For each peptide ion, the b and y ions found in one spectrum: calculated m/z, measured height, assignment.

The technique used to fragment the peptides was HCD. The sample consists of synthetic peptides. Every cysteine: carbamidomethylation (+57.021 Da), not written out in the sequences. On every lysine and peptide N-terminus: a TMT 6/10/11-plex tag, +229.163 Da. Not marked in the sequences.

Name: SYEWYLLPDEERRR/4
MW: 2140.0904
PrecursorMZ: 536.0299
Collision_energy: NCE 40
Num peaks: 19
175.119 58 y1+
244.164 7 y3++
308.686 8 y4++
317.202 25 b1+
319.834 4 y7+++
331.220 3 y2+
373.207 26 y5++
430.720 5 y6++
479.247 49 y7++
480.266 37 b2+
487.321 3 y3+
535.789 24 y8++
592.331 30 y9++
609.308 100 b3+
673.862 9 y10++
795.387 31 b4+
957.486 1 y7+
958.451 12 b5+
1071.535 2 b6+

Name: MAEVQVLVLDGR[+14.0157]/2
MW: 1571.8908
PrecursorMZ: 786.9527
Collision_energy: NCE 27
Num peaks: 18
189.135 9 y1+
246.156 100 y2+
361.211 14 b1+
432.248 6 b2+
474.267 4 y4+
561.290 15 b3+
573.336 4 y5+
660.359 11 b4+
686.420 7 y6+
788.417 11 b5+
887.486 10 b6+
913.547 5 y8+
1000.570 11 b7+
1012.615 9 y9+
1099.638 11 b8+
1141.658 5 y10+
1212.695 14 y11+
1327.749 49 b10+

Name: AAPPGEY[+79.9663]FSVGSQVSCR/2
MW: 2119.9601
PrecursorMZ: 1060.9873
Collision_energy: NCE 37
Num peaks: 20
175.119 18 y1+
301.207 79 b1+
335.150 4 y2+
372.244 100 b2+
422.182 10 y3+
469.297 7 b3+
521.250 6 y4+
649.309 3 y5+
736.341 5 y6+
752.414 6 b6+
793.362 19 y7+
826.842 14 y14++
875.369 27 y15++
892.431 6 y8+
979.463 9 y9+
1126.531 7 y10+
1369.561 5 y11+
1555.625 18 y13+
1652.677 12 y14+
1749.730 4 y15+

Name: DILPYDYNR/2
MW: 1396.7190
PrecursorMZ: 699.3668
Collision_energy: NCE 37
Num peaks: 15
175.119 34 y1+
289.162 5 y2+
345.197 77 b1+
452.225 100 y3+
458.281 65 b2+
567.252 7 y4+
571.365 93 b3+
668.418 5 b4+
730.315 3 y5+
827.368 37 y6+
831.481 5 b5+
940.452 17 y7+
946.508 41 b6+
1053.536 25 y8+
1109.572 2 b7+

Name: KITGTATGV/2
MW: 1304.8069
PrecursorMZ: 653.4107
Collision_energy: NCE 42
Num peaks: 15
118.086 7 y1+
175.108 20 y2+
276.155 9 y3+
429.794 34 b4++
480.318 100 b5++
515.837 61 b6++
566.361 22 b7++
587.428 24 b1+
594.871 11 b8++
700.512 7 b2+
801.560 5 b3+
858.581 8 b4+
959.629 11 b5+
1030.666 6 b6+
1131.714 2 b7+

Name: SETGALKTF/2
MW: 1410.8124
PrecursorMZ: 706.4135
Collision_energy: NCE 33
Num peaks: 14
317.202 24 b1+
446.245 52 b2+
547.292 20 b3+
573.350 100 b7++
604.314 14 b4+
623.874 81 b8++
624.392 58 y3+
675.351 26 b5+
737.476 17 y4+
788.435 27 b6+
808.513 7 y5+
865.534 23 y6+
966.582 32 y7+
1095.625 14 y8+